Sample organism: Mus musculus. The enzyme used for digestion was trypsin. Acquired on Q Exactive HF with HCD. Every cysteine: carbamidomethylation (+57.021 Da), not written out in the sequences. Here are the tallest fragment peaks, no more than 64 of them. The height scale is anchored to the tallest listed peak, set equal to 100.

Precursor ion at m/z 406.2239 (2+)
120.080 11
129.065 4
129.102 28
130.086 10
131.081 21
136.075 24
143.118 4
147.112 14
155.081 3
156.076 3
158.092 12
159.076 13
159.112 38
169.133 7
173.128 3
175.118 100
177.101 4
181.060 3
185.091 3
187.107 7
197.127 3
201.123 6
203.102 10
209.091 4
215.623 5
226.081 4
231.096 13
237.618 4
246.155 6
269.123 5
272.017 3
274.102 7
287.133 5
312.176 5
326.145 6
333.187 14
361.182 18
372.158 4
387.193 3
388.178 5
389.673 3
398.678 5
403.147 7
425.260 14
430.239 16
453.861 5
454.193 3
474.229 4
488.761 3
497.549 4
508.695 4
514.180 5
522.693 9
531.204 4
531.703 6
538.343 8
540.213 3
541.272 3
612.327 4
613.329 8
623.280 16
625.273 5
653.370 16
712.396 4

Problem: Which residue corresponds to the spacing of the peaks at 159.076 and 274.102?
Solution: A residue mass of 115.027, that of aspartate (D), matches the observed gap of 115.026.

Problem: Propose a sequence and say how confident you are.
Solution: SADIIHR
How sure: fairly confident

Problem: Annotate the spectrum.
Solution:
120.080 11 ?
129.065 4 ?
129.102 28 ?
130.086 10 ?
131.081 21 a2
136.075 24 ?
143.118 4 ?
147.112 14 ?
155.081 3 ?
156.076 3 ?
158.092 12 y1-NH3
159.076 13 b2
159.112 38 ?
169.133 7 ?
173.128 3 ?
175.118 100 y1
177.101 4 ?
181.060 3 ?
185.091 3 ?
187.107 7 ?
197.127 3 ?
201.123 6 ?
203.102 10 ?
209.091 4 ?
215.623 5 ?
226.081 4 ?
231.096 13 ?
237.618 4 ?
246.155 6 ?
269.123 5 ?
272.017 3 ?
274.102 7 b3
287.133 5 ?
312.176 5 y2
326.145 6 ?
333.187 14 ?
361.182 18 ?
372.158 4 ?
387.193 3 ?
388.178 5 ?
389.673 3 ?
398.678 5 ?
403.147 7 ?
425.260 14 y3
430.239 16 ?
453.861 5 ?
454.193 3 ?
474.229 4 ?
488.761 3 ?
497.549 4 ?
508.695 4 ?
514.180 5 ?
522.693 9 ?
531.204 4 ?
531.703 6 ?
538.343 8 y4
540.213 3 ?
541.272 3 ?
612.327 4 ?
613.329 8 ?
623.280 16 ?
625.273 5 ?
653.370 16 y5
712.396 4 ?

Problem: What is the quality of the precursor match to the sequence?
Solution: Computed m/z 406.2247, giving -1.9 ppm error.

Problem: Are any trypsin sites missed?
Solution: Count: 0.